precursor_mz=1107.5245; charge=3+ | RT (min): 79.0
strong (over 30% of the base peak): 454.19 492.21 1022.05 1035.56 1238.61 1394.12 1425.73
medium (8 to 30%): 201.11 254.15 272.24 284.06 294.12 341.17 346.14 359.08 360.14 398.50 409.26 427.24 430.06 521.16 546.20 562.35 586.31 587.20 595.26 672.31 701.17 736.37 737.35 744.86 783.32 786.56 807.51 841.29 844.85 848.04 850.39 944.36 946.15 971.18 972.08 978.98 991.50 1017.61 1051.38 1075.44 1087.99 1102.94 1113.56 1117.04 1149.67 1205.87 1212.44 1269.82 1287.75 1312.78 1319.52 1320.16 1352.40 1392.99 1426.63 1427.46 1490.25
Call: IGTAEPDYGALYEGRNPGFYVEANPM(ox)PTFK - 0.90
Chemical formula: C151H218N36O47S; Theoretical neutral mass: 3319.5496 Da; Bonds covered: 12 of 29; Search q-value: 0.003; Organism: Homo sapiens; Observed mass: 3319.552 Da
Ions assigned: y(2) +FK at 294.12 | y(4) +PT at 492.21 | y(6) +PM(ox) at 736.37 | y(7) +N at 850.39 | y(10) +VEA at 1149.67 | y(11) +Y at 1312.78 | y(14)^2 +PGF at 807.51 | y(17)^2 +GRN at 971.18 | y(18)^2 +E at 1035.56 | y(19)^2 +Y at 1117.04 | y(23)^2 at 1319.52 | b(3) +IGT at 272.24 | b(3)-H2O at 254.15 | b(5)-H2O at 454.19

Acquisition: The analysed material came from Homo sapiens. Conditions of this sample: strain: HEK293T; material: cells; extract: GFP-Trap immunoprecipitate, on-bead tryptic digest. Proteolysis: trypsin. The instrument in this experiment was Orbitrap Fusion; ions were fragmented by HCD. Fragment masses are of low resolution, good to about 0.5 m/z.